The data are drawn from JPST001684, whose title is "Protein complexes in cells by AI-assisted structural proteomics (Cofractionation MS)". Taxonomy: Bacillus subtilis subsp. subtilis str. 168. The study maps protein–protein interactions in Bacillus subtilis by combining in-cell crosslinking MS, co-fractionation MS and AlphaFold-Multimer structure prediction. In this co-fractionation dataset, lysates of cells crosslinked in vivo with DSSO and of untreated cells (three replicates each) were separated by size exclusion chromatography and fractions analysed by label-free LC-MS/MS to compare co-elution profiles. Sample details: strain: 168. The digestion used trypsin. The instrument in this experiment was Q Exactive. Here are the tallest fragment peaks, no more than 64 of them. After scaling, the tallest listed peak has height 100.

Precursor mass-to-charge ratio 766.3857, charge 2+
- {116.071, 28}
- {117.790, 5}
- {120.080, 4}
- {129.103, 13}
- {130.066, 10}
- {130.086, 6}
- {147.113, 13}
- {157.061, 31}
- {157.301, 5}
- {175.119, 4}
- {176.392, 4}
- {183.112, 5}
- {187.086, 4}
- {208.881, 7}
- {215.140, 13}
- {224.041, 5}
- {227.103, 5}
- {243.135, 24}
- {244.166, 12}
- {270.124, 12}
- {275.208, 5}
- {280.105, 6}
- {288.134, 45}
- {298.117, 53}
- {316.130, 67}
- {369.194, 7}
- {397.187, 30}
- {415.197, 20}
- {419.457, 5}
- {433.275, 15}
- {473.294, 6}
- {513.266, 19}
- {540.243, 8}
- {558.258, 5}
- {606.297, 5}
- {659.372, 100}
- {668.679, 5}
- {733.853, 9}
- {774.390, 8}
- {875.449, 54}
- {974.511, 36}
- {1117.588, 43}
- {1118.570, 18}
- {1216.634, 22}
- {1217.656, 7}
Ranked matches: {"EWVE[+14.0157]VTDPETGKK": 0.90}
Chemical formula: C68H106N16O24 | Cleavages seen: 9 of 12 | Source protein: Leucine--tRNA ligase (leuS, P36430) | Position in protein: 470-482 | Protein's organism: Bacillus subtilis | Neutral mass: 1530.757 Da | Order not shown by the fragments: E1-W2, P8-E9, T10-G11
Peak identities: 147.113 -> y1; 275.208 -> y2; 433.275 -> y4; 659.372 -> y6; 774.390 -> y7; 875.449 -> y8; 974.511 -> y9; 1117.588 -> y10; 1216.634 -> y11; 316.130 -> b2; 415.197 -> b3; 558.258 -> b4; 129.103 -> y1-H2O; 130.086 -> y1-NH3; 298.117 -> b2-H2O; 397.187 -> b3-H2O; 540.243 -> b4-H2O; 288.134 -> a2; 215.140 -> int. VE[+14.0157]-CO; 227.103 -> int. PE; 243.135 -> int. VE[+14.0157]; 513.266 -> int. PETGK